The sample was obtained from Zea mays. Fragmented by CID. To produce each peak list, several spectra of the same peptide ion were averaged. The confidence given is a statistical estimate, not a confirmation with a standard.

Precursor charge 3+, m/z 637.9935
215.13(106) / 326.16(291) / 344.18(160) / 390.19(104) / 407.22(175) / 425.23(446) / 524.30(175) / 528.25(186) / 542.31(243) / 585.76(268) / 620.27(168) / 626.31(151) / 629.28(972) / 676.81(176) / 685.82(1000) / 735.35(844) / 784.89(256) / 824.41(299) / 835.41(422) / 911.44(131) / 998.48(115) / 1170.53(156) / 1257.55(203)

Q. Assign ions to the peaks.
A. 390.19 (y3), 626.31 (y5), 824.41 (y7), 911.44 (y8), 998.48 (y9), 528.25 (y10++), 1170.53 (y11), 585.76 (y11++), 1257.55 (y12), 629.28 (y12++), 685.82 (y13++), 735.35 (y14++), 784.89 (y15++), 835.41 (y16++), 344.18 (b3), 542.31 (b5), 620.27 (y12-H2O++), 676.81 (y13-H2O++), 326.16 (b3-H2O), 425.23 (b4-H2O), 524.30 (b5-H2O), 215.13 (a2)

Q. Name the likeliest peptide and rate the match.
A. EITVVISN[+0.9840]GSSPTHVDQK
How sure: 0.99

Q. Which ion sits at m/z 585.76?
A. Peak at m/z 585.76, assigned y11++: the last 11 residues (NGSSPTHVDQK), charge 2+.

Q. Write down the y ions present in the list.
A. y3, y5, y7, y8, y9, y10, y11, y12, y13, y14, y15 and y16.

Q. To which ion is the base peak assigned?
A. The ion y13++ gives the peak at m/z 685.82; it corresponds to the last 13 residues (ISNGSSPTHVDQK), charge 2+.

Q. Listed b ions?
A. b3 and b5.